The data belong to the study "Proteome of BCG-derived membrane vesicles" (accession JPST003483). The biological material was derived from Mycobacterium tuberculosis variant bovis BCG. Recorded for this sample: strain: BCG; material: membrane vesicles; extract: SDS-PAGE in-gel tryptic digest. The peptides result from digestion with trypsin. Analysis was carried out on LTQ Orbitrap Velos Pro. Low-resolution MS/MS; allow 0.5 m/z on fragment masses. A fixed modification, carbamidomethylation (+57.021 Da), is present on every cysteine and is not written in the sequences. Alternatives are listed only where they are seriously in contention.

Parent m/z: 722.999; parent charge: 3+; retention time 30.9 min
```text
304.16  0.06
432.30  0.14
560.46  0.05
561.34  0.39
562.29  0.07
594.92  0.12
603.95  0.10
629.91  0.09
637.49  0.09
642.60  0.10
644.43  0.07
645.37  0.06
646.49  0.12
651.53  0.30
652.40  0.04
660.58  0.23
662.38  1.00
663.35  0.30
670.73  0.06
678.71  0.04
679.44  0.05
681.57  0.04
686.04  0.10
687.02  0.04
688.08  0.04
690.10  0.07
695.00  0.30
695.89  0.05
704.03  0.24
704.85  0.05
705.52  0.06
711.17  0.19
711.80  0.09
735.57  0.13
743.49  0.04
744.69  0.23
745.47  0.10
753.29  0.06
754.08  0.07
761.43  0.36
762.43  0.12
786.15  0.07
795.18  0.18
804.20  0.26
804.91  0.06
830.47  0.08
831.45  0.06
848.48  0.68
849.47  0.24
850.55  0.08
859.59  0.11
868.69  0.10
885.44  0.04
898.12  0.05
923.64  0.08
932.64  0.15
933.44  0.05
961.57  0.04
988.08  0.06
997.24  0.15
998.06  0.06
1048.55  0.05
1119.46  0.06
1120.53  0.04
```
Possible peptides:
  YVHDMASWESLSVTEQER - near certain, 99%
Modified residues: none; Elemental formula: C93H139N25O33S; Share of listed intensity explained: 74%; Backbone bonds with an ion: 9 of 17; Source protein: Dye-decolorizing peroxidase (dyp, I6Y4U9); Species: Mycobacterium tuberculosis; Measured neutral mass: 2165.975 Da
Labelled peaks: 662.38 = y5, 848.48 = y7, 561.34 = y4, 761.43 = y6, 695.00 = b12-H2O 2+, 651.53 = b11-H2O 2+, 663.35 = y5 13C, 804.20 = b14 2+, 849.47 = y7 13C, 704.03 = b12 2+, 660.58 = b11 2+, 744.69 = b13-H2O 2+, 795.18 = b14-H2O 2+, 932.64 = b16 2+, 997.24 = b17 2+, 432.30 = y3, 762.43 = y6 13C, 594.92 = b10-H2O 2+, 859.59 = b15-H2O 2+, 868.69 = b15 2+, 603.95 = b10 2+, 923.64 = b16-H2O 2+, 830.47 = y7-H2O, 562.29 = y4 13C, 644.43 = y5-H2O, 304.16 = y2, 1119.46 = b9, 560.46 = b9 2+, 1048.55 = y9, 961.57 = y8, 1120.53 = b9 13C, 743.49 = y6-H2O